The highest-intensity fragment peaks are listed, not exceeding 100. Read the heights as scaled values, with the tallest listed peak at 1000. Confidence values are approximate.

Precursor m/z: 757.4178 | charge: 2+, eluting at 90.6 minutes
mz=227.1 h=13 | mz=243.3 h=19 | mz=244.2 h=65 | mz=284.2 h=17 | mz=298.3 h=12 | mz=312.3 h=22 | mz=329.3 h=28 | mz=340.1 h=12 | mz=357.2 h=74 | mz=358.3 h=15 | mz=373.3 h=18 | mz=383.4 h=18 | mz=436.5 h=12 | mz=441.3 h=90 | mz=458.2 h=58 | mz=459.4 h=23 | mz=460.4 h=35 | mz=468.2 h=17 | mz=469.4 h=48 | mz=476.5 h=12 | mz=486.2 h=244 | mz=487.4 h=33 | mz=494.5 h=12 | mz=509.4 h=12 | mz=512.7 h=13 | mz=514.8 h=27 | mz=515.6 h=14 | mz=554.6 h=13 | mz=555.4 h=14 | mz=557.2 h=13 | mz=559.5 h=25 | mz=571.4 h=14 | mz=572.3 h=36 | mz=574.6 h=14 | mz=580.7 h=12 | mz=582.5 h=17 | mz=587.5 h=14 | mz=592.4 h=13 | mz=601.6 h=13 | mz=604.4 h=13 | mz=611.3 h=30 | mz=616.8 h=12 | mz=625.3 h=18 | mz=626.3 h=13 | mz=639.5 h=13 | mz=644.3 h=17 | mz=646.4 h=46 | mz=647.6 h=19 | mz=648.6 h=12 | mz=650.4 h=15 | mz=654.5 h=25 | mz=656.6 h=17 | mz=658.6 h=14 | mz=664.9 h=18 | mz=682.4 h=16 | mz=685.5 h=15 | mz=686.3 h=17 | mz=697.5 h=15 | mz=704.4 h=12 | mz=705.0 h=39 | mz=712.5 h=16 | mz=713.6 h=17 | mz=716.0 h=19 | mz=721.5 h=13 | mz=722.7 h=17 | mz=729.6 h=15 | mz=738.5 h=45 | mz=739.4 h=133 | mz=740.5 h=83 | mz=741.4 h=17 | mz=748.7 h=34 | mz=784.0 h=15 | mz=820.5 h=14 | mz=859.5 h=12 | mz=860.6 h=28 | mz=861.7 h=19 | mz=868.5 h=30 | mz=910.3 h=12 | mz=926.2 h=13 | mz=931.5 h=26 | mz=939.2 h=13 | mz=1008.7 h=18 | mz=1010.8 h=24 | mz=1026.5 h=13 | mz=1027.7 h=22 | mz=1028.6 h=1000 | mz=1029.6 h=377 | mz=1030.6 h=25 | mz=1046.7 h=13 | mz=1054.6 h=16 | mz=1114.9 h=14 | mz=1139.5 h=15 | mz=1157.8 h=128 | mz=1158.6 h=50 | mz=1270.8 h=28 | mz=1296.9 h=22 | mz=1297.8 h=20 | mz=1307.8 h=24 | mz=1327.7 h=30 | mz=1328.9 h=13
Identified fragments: 244.2 is b2 | 357.2 is b3 | 358.3 is b3 isotope | 458.2 is a4 | 460.4 is y4 | 486.2 is b4 | 487.4 is b4 isotope | 514.8 is y10^2+ | 559.5 is y5 | 646.4 is y6 | 654.5 is b6 | 748.7 is prec-H2O^2+ | 860.6 is y8 | 861.7 is y8 isotope | 868.5 is b8 | 931.5 is y9 | 1010.8 is y10-H2O | 1028.6 is y10 | 1029.6 is y10 isotope | 1157.8 is y11 | 1158.6 is y11 isotope | 1270.8 is y12 | 1296.9 is b12 | 1297.8 is b12 isotope | 1327.7 is y13 | 1328.9 is y13 isotope
Leading candidate: WGLEPATLSVLEAK
ID confidence: 0.99
Competing matches: none in contention
PTMs: none
Molecular formula: C70H112N16O21
Theoretical neutral mass: 1512.8188 Da
Error: +1.5 ppm
Matched intensity: 62%
Bond coverage: 10 of 13
Source protein: Glutathione hydrolase proenzyme (ggt, Q1DCI3)
Protein positions: 548-561

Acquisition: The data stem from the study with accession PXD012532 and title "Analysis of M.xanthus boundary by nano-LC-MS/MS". Sample origin: Myxococcus xanthus DK 1622. Conditions of this sample: strain: DK1622; material: colony cells from interaction zone; medium: CTT agar (1.5%); pairing: wild type with wild type (non-boundary); genotype: wild type. The digestion used trypsin. Fragmentation: CID; instrument: LTQ Orbitrap Velos. Fragment tolerance: 0.5 m/z.